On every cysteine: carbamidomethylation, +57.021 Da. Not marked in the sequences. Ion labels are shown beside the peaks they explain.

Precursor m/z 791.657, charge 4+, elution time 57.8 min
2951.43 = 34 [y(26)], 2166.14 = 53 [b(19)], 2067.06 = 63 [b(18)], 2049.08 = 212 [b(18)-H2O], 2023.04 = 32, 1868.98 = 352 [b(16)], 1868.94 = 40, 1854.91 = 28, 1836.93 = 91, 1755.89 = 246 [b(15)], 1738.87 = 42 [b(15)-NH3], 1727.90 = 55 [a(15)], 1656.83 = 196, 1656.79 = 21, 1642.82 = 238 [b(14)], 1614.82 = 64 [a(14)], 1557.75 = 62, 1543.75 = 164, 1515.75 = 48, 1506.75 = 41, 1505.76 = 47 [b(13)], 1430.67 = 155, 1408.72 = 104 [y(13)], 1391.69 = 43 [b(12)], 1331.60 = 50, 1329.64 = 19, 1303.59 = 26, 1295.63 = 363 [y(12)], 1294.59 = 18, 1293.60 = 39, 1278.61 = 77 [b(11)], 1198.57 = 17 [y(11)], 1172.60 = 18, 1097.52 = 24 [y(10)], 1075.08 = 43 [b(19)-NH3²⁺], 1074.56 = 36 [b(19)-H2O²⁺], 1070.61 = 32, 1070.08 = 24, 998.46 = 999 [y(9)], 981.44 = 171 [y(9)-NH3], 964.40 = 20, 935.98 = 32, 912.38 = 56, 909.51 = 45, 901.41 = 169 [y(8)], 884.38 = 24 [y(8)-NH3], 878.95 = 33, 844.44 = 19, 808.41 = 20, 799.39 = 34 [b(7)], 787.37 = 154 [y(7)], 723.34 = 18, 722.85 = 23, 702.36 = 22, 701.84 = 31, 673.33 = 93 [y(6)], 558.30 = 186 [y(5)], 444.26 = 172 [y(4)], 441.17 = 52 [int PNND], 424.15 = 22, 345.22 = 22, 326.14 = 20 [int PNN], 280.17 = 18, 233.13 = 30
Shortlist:
* VLVDENEPPRELNHILPTVPNNDNPATR 99%
Formula: C136H219N41O46 | Theoretical neutral mass: 3162.6058 Da | Intensity explained: 73% | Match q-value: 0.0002 | Source protein: PH domain-containing protein (SMACR_06313, A0A8S9A2Y7) | Location: 279-306 | Precursor neutral mass: 3162.599 Da | Cleavage: one end was not made by the enzyme

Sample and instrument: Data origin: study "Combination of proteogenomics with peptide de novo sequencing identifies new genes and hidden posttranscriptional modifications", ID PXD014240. The sample was sourced from Sordaria macrospora. Sample conditions: strain: R19027 (wild type); genotype: wild type; genome: PRJNA391581; material: mycelium; time: 7 days; medium: BMM liquid medium; method: trypsin digestion, pH 8. Enzyme used for proteolysis: trypsin.